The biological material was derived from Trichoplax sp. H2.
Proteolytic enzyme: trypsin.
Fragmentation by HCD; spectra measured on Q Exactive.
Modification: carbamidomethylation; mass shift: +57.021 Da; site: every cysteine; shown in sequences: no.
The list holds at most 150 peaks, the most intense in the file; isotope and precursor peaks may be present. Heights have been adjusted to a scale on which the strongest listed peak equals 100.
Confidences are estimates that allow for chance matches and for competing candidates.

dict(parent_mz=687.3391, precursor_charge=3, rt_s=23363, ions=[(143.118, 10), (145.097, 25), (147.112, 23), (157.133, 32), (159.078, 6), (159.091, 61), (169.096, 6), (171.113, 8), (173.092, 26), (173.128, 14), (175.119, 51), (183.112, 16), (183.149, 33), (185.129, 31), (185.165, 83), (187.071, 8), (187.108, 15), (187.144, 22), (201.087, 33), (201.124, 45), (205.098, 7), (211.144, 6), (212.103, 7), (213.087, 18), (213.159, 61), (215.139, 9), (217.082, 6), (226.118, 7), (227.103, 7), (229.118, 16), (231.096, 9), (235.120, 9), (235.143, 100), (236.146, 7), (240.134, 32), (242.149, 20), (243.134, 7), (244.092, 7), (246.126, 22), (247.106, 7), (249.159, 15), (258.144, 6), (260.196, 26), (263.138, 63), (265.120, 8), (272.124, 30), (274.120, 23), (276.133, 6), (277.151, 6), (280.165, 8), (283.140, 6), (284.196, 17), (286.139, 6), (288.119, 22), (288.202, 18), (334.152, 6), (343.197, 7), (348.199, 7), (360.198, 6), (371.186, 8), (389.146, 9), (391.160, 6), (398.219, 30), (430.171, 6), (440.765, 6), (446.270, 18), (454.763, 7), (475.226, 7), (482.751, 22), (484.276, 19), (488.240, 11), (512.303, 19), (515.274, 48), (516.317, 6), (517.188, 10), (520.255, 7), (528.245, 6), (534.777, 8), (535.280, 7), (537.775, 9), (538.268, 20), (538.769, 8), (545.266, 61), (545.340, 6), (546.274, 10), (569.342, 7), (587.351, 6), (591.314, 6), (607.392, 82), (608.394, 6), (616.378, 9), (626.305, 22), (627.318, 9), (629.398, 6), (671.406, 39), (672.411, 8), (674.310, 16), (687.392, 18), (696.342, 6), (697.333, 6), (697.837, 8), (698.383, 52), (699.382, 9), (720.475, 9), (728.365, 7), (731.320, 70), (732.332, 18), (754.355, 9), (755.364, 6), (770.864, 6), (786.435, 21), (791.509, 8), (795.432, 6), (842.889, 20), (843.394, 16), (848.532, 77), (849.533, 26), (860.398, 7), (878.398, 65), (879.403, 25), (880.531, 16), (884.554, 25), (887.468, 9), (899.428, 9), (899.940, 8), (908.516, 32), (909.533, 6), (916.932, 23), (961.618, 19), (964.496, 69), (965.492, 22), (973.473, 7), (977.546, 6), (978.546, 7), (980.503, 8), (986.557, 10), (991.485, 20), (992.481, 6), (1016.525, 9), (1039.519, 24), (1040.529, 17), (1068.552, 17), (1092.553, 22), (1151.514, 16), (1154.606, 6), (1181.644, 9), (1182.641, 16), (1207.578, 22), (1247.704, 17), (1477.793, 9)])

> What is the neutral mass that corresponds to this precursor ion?
Computed: 2058.995 Da. Method: (m/z − 1.00728) × 3.

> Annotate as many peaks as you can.
y1 +R at 175.119, y3 +AN at 360.198, y5 +HE at 626.305, y6 +Q at 754.355, y8 +PL at 964.496, y8++ at 482.751, y9 +Q at 1092.553, y10 +D at 1207.578, y11++ +W at 697.333, y12++ +F at 770.864, y14++ +GS at 842.889, y15++ +I at 899.428, b2 +VY at 263.138, y9-H2O++ at 537.775, y9-NH3++ at 538.268, a2 at 235.143, int. IGS-H2O at 240.134, int. IGS at 258.144, int. WDQ at 430.171, imm(W) at 159.091, a2 iso1 at 236.146, y9-NH3++ iso1 at 538.769, y11++ iso1 at 697.837, y6 iso1 at 755.364, y14++ iso1 at 843.394, y8 iso1 at 965.492

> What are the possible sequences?
  VYIGSFWDQPLQHEANR | 99%

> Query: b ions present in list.
b2.

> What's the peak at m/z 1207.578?
The signal at m/z 1207.578 corresponds to y10, namely the last 10 residues (DQPLQHEANR), charge 1+.